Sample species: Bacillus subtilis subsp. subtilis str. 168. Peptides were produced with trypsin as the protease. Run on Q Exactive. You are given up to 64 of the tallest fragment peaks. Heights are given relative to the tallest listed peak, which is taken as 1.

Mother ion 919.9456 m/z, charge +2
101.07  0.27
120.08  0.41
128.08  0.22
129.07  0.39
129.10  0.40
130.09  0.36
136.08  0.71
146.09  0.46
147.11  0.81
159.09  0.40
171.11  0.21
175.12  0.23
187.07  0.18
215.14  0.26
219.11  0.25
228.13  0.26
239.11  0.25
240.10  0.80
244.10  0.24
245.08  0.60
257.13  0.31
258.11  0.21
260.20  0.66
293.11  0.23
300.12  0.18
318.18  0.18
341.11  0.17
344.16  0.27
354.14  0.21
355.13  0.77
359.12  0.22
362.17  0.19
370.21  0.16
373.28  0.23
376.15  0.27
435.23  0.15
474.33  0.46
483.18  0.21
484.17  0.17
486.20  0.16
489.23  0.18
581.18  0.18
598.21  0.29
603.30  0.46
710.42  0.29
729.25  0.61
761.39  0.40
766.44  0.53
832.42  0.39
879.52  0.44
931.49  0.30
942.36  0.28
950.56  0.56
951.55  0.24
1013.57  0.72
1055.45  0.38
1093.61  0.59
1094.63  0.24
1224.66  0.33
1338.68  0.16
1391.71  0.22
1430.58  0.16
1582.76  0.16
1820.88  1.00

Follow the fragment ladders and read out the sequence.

Converting the precursor at m/z 919.9456 (2+) to neutral mass gives 1837.877 Da.

y series, C-terminal residue first, counted from water plus a proton (19.018):
y1 147.11: +128.09 = K
y2 260.20: +113.09 = L/I
y3 373.28: +113.08 = L/I
y4 474.33: +101.05 = T
y6 766.44: +292.11 = a gap, perhaps E + Y
y7 879.52: +113.08 = L/I
y8 950.56: +71.04 = A
y9 1093.61: +143.05 = E(+14.02)
y10 1224.66: +131.05 = M
y11 1338.68: +114.02 = N
y13 1582.76: +244.08 = a gap, perhaps D + E, or M(+15.99) + P
From the end of the y ladder to the whole peptide (MH+): 256.12 = possibly Q + Q

Partial sequence: {256.12}{244.08}NME[Methyl]AL{292.11}TLLK. Each L may be isoleucine.

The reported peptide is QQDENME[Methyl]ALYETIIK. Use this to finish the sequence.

- QQ: calculated 256.117, observed 256.12
- DE: calculated 244.070, observed 244.08
- YE: calculated 292.106, observed 292.11
The peptide's calculated mass is 1837.877 Da.

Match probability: 90%
Peak identities:
147.11	y1
260.20	y2
373.28	y3
474.33	y4
766.44	y6
879.52	y7
950.56	y8
1093.61	y9
1224.66	y10
1338.68	y11
1582.76	y13
257.13	b2
129.10	y1-H2O
130.09	y1-NH3
239.11	b2-H2O
240.10	b2-NH3
354.14	b3-H2O
355.13	b3-NH3
483.18	b4-H2O
484.17	b4-NH3
598.21	b5-NH3
729.25	b6-NH3
942.36	b8-H2O
1055.45	b9-H2O
101.07	a1
344.16	a3
215.14	TI internal
245.08	DE internal
293.11	YE internal
341.11	DEN-H2O internal
359.12	DEN internal
136.08	imm(Y)